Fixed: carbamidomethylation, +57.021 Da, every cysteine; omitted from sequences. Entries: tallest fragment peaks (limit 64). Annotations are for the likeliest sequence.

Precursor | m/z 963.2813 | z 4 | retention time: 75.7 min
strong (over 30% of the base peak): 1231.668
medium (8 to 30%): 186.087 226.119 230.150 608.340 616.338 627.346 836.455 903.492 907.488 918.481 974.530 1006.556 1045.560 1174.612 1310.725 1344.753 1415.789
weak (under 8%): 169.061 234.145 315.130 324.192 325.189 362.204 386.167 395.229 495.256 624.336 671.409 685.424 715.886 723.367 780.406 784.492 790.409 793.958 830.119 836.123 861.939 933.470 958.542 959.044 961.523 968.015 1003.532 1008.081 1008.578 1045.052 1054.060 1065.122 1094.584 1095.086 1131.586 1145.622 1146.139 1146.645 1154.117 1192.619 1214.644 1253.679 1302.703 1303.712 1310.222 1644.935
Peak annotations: 234.15 y2; 495.26 y4; 608.34 y5; 723.37 y6; 836.46 y7; 907.49 y8; 1006.56 y9; 1231.67 y11; 616.34 y11++; 1344.75 y12; 1415.79 y13; 1644.94 y15; 958.54 y18++; 1008.08 y19++; 186.09 b2; 315.13 b3; 386.17 b4; 627.35 b6; 790.41 b7; 903.49 b8; 974.53 b9; 1045.56 b10; 1174.61 b11; 1302.70 b12; 715.89 b13++; 780.41 b14++; 861.94 b15++; 918.48 b16++; 968.02 b17++; 1003.53 b18++; 1054.06 b19++; 1154.12 b21++; 1253.68 b23++; 836.12 b23+++; 1310.22 b24++; 1214.64 y11-NH3; 169.06 b2-NH3; 1045.05 b19-H2O++; 1094.58 b20-H2O++; 1095.09 b20-NH3++; 226.12 int PQ; 230.15 int TK; 325.19 int PQV; 624.34 int PQVALD; 959.04 y18++ M+1; 1008.58 y19++ M+1; 1303.71 b12 M+1; 1310.73 b24++ M+1
Proposed sequence: GQEAKLYLAAEKQEYIVATVTKAIPQVALDLNFSK, probability 0.99
Elemental formula: C176H285N43O53; Theoretical neutral mass: 3849.0928 Da; Explained intensity: 85%; Bonds covered: 29 of 34; Protein's organism: Drosophila melanogaster; Observed mass: 3849.096 Da; Order taken from the database: G1-Q2, K5-L6, P25-Q26, N32-F33, S34-K35

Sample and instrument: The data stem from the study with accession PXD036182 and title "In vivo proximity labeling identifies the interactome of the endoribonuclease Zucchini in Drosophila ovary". Sample origin: Drosophila melanogaster. Ovaries lysed in SDS, acetone precipitated, urea denatured, reduced, alkylated, trypsin digested; biotinylated peptides enriched on streptavidin beads and eluted with acetonitrile/TFA; label-free LC-MS/MS on Orbitrap Eclipse. Proteins were proteolysed with trypsin. Setup: Orbitrap Eclipse, HCD.